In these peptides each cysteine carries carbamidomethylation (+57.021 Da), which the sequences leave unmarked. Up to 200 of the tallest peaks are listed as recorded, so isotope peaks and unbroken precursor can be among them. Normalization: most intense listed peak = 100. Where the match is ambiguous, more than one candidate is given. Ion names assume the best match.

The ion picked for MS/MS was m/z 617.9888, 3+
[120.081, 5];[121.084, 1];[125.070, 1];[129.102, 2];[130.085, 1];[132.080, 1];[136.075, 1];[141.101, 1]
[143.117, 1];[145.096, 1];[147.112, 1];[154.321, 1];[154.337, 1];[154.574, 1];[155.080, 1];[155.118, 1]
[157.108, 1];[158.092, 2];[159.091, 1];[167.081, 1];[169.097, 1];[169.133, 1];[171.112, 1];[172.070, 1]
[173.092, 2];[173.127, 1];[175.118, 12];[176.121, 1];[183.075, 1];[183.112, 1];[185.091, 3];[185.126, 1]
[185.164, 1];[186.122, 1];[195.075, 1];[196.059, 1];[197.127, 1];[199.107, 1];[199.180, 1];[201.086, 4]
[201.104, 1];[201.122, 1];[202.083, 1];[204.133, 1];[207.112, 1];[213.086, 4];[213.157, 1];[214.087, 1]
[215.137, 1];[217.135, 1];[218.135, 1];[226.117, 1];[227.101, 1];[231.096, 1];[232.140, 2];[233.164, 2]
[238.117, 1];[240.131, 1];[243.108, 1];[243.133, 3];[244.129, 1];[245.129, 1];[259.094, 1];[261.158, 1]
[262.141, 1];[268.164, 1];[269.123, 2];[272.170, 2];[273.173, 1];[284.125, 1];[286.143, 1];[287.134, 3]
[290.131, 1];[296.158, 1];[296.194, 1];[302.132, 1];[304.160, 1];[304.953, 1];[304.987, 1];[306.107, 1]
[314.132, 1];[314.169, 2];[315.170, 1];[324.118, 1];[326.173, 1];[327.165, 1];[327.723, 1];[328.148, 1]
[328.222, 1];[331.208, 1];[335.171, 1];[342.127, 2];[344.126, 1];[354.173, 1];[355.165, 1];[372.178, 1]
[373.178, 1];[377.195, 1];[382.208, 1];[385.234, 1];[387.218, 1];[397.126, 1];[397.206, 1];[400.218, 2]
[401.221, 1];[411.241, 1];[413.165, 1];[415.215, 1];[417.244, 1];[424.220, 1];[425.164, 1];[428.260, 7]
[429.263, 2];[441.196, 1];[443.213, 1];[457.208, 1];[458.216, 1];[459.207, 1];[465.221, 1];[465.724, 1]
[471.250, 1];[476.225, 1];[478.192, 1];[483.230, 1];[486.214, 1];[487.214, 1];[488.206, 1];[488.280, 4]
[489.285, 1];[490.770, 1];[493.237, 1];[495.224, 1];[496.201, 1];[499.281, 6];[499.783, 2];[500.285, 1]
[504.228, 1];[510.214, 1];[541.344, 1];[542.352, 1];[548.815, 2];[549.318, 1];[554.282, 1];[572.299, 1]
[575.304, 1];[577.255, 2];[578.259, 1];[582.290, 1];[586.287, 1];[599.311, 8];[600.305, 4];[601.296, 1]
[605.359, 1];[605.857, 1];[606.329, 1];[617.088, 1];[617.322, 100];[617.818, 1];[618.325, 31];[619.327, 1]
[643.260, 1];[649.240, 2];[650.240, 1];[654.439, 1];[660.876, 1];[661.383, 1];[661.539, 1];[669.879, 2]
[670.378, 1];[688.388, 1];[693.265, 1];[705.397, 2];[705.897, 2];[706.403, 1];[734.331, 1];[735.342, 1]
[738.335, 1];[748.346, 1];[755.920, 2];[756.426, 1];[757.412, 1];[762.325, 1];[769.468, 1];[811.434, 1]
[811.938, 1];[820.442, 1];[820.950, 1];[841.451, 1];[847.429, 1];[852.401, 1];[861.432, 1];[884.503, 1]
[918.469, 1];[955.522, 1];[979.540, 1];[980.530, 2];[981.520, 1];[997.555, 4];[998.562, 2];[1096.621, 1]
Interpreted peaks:
- y1-H2O, 157.108
- y1-NH3, 158.092
- y1, 175.118
- y1 iso1, 176.121
- a2, 185.091
- b2-H2O, 195.075
- b2, 213.086
- b2 iso1, 214.087
- y2, 272.170
- y2 iso1, 273.173
- int. ETA-H2O, 284.125
- int. AEL-H2O, 296.158
- int. ETA, 302.132
- a3, 314.132
- int. AEL, 314.169
- int. AEL iso1, 315.170
- b3-H2O, 324.118
- y5++, 327.723
- int. PET, 328.148
- y5++ iso1, 328.222
- b3, 342.127
- int. PMD, 344.126
- y6++, 385.234
- y3-NH3, 411.241
- int. TAEL, 415.215
- b4-H2O, 425.164
- int. PMDL, 457.208
- y8-NH3++, 490.770
- b5-H2O, 496.201
- y8++, 499.281
- y8++ iso1, 499.783
- y8++ iso2, 500.285
- y9++, 548.815
- y9++ iso1, 549.318
- y10++, 605.359
- y10++ iso1, 605.857
- b6, 643.260
- y5, 654.439
- y11-H2O++, 660.876
- y11-H2O++ iso1, 661.383
- y11++, 669.879
- y11++ iso1, 670.378
- y12++, 705.397
- y12++ iso1, 705.897
- y12++ iso2, 706.403
- y13++, 755.920
- y13++ iso1, 756.426
- y6, 769.468
- y14-H2O++, 811.434
- y14-H2O++ iso1, 811.938
- y14++, 820.442
- y14++ iso1, 820.950
- y8-H2O, 979.540
- y8-NH3, 980.530
- y8, 997.555
- y8 iso1, 998.562
- y9, 1096.621
Leading candidate: DPETAELVPMDLIRPR - 0.99
Mods: none
Formula: C80H134N22O26S
Monoisotopic mass: 1850.9560 Da
Share of listed intensity explained: 24%
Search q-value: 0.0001
Protein: Centromere protein C (Cenpc, P49452)
Protein positions: 792-807
Protein's organism: Mus musculus
Precursor neutral mass: 1850.945 Da

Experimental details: Sampled organism(s): Mus musculus. Recorded for this sample: material: male germ cells; fraction: fraction 2. Digestion enzyme: trypsin. The instrument in this experiment was Q Exactive HF; ions were fragmented by HCD.